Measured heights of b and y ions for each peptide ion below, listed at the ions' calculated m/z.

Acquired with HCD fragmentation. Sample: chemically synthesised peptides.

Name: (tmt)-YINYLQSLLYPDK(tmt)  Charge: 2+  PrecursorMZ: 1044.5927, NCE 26
376.276  639 <y1+>
393.234  170 <b1+>
491.303  20 <y2+>
506.318  160 <b2+>
588.355  999 <y3+>
620.361  100 <b3+>
751.419  380 <y4+>
783.424  150 <b4+>
864.503  170 <y5+>
896.508  160 <b5+>
977.587  60 <y6+>
1024.567  160 <b6+>
1064.619  130 <y7+>
1111.599  70 <b7+>
1192.677  70 <y8+>
1224.683  90 <b8+>
1305.762  50 <y9+>
1337.767  180 <b9+>
1468.825  20 <y10+>
1500.830  180 <b10+>
1582.868  30 <y11+>
1695.952  10 <y12+>
1712.910  50 <b12+>

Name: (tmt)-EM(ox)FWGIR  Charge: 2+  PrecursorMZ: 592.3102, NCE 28
175.119  999 <y1+>
359.213  333 <b1+>
506.248  67 <b2+>
531.304  67 <y4+>
653.317  133 <b3+>
678.372  67 <y5+>
839.396  133 <b4+>
896.417  200 <b5+>
1009.501  133 <b6+>

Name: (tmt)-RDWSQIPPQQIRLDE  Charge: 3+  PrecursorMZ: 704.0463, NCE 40
148.060  70 <y1+>
193.639  30 <b1++>
251.153  220 <b2++>
263.087  30 <y2+>
344.192  20 <b3++>
386.271  50 <b1+>
387.211  50 <y6++>
387.708  160 <b4++>
451.241  130 <y7++>
451.738  999 <b5++>
499.767  190 <y8++>
501.298  80 <b2+>
508.280  170 <b6++>
532.273  90 <y4+>
548.293  250 <y9++>
556.806  70 <b7++>
605.333  30 <b8++>
645.357  80 <y5+>
669.362  40 <b9++>
687.378  30 <b3+>
733.391  20 <b10++>
773.415  180 <y6+>
774.410  180 <b4+>
901.474  160 <y7+>
902.468  509 <b5+>
998.527  500 <y8+>
1015.552  70 <b6+>
1095.579  529 <y9+>
1208.663  20 <y10+>

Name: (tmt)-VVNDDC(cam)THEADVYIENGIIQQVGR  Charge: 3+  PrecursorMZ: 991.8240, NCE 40
175.119  519 <y1+>
232.140  150 <y2+>
329.239  589 <b1+>
331.209  110 <y3+>
428.307  420 <b2+>
459.267  70 <y4+>
542.350  280 <b3+>
585.774  340 <b8++>
587.326  130 <y5+>
650.295  350 <b9++>
657.377  539 <b4+>
685.814  150 <b10++>
700.410  250 <y6+>
743.328  629 <b11++>
772.404  999 <b5+>
792.862  50 <b12++>
813.494  50 <y7+>
870.516  270 <y8+>
932.435  529 <b6+>
984.559  330 <y9+>
1033.482  719 <b7+>
1113.601  340 <y10+>
1170.541  50 <b8+>
1226.685  260 <y11+>
1389.749  290 <y12+>
1488.817  200 <y13+>
1603.844  80 <y14+>
1674.881  110 <y15+>
1803.924  60 <y16+>

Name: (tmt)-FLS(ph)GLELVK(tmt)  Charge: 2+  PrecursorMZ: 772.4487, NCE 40
376.276  999 <y1+>
377.239  849 <b1+>
475.344  370 <y2+>
490.323  370 <b2+>
588.428  370 <y3+>
717.471  240 <y4+>
827.427  30 <b5+>
887.576  270 <y6+>

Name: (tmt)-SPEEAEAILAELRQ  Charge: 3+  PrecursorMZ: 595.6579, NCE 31
147.076  140 <y1+>
303.178  100 <y2+>
317.202  40 <b1+>
365.216  30 <y6++>
416.262  270 <y3+>
421.758  30 <y7++>
543.298  120 <b3+>
545.304  340 <y4+>
616.341  999 <y5+>
672.340  420 <b4+>
729.425  899 <y6+>
743.377  380 <b5+>
819.949  250 <b13++>
842.509  230 <y7+>
872.420  300 <b6+>
913.547  120 <y8+>
943.457  829 <b7+>
1042.589  40 <y9+>
1056.541  170 <b8+>

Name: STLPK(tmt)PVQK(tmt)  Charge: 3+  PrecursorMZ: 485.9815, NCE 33
189.087  120 <b2+>
252.671  10 <y2++>
302.171  10 <b3+>
350.731  290 <y4++>
376.276  160 <y1+>
399.224  10 <b4+>
504.334  350 <y2+>
529.360  140 <y5++>
577.887  999 <y6++>
603.403  70 <y3+>
634.429  80 <y7++>
700.456  529 <y4+>
756.482  60 <b5+>

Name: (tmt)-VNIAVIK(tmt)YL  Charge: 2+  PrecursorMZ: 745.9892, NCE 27
329.239  739 <b1+>
443.282  270 <b2+>
556.366  400 <b3+>
598.910  999 <b7++>
627.403  320 <b4+>
652.423  330 <y3+>
680.442  829 <b8++>
726.471  370 <b5+>
765.507  320 <y4+>
839.555  240 <b6+>
864.576  240 <y5+>
935.613  320 <y6+>
1048.697  60 <y7+>
1162.740  400 <y8+>

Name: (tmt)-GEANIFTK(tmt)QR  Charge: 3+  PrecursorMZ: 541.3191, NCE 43
175.119  400 <y1+>
287.192  80 <b1+>
303.178  60 <y2+>
330.721  20 <y3++>
381.245  40 <y4++>
416.234  310 <b2+>
454.779  50 <y5++>
487.271  260 <b3+>
511.321  60 <y6++>
568.343  50 <y7++>
601.314  999 <b4+>
603.861  120 <y8++>
668.383  40 <y9++>
714.398  280 <b5+>
761.483  90 <y4+>
861.467  70 <b6+>
908.552  130 <y5+>
962.514  40 <b7+>
1021.636  20 <y6+>
1135.678  40 <y7+>

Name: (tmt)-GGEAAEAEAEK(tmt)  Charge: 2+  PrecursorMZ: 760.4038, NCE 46
287.192  220 <b1+>
344.213  240 <b2+>
376.276  500 <y1+>
473.256  999 <b3+>
505.318  200 <y2+>
544.293  779 <b4+>
576.355  270 <y3+>
615.330  589 <b5+>
705.398  100 <y4+>
744.373  739 <b6+>
776.435  130 <y5+>
815.410  340 <b7+>
905.478  50 <y6+>
944.452  280 <b8+>
976.515  40 <y7+>
1015.489  70 <b9+>
1047.552  30 <y8+>
1144.532  40 <b10+>

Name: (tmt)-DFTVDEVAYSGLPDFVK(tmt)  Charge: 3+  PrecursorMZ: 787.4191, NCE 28
376.276  180 <y1+>
417.750  330 <y5++>
474.292  40 <y6++>
475.344  80 <y2+>
593.313  20 <b3+>
622.413  120 <y3+>
692.382  50 <b4+>
737.440  70 <y4+>
807.409  60 <b5+>
834.492  999 <y5+>
936.451  200 <b6+>
947.576  30 <y6+>
1004.598  100 <y7+>
1035.520  150 <b7+>
1091.630  50 <y8+>
1106.557  280 <b8+>
1269.620  30 <b9+>
1356.652  20 <b10+>
1413.674  70 <b11+>
1526.758  70 <b12+>

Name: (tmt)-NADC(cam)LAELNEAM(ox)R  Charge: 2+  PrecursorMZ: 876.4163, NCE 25
175.119  170 <y1+>
344.213  210 <b1+>
393.191  210 <y3+>
415.250  200 <b2+>
530.277  999 <b3+>
636.277  40 <y5+>
690.308  130 <b4+>
749.361  230 <y6+>
803.392  210 <b5+>
874.429  240 <b6+>
878.404  110 <y7+>
949.441  120 <y8+>
1003.472  370 <b7+>
1062.525  40 <y9+>
1116.556  180 <b8+>
1222.555  519 <y10+>
1230.599  100 <b9+>
1337.582  100 <y11+>
1359.641  250 <b10+>
1408.620  80 <y12+>
1430.678  90 <b11+>
1577.714  60 <b12+>

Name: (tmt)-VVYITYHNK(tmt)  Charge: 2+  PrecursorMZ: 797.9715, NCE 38
329.239  859 <b1+>
376.276  999 <y1+>
428.307  709 <b2+>
490.319  490 <y2+>
591.370  609 <b3+>
627.378  490 <y3+>
704.454  450 <b4+>
790.441  370 <y4+>
805.502  340 <b5+>
891.489  320 <y5+>
1004.573  170 <y6+>
1167.636  190 <y7+>
1266.704  270 <y8+>

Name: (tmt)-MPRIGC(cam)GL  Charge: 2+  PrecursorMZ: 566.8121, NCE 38
132.102  170 <y1+>
189.123  320 <y2+>
349.154  180 <y3+>
361.211  969 <b1+>
392.739  100 <b5++>
406.175  60 <y4+>
472.754  90 <b6++>
501.265  130 <b7++>
519.260  60 <y5+>
614.365  40 <b3+>
675.361  30 <y6+>
772.413  999 <y7+>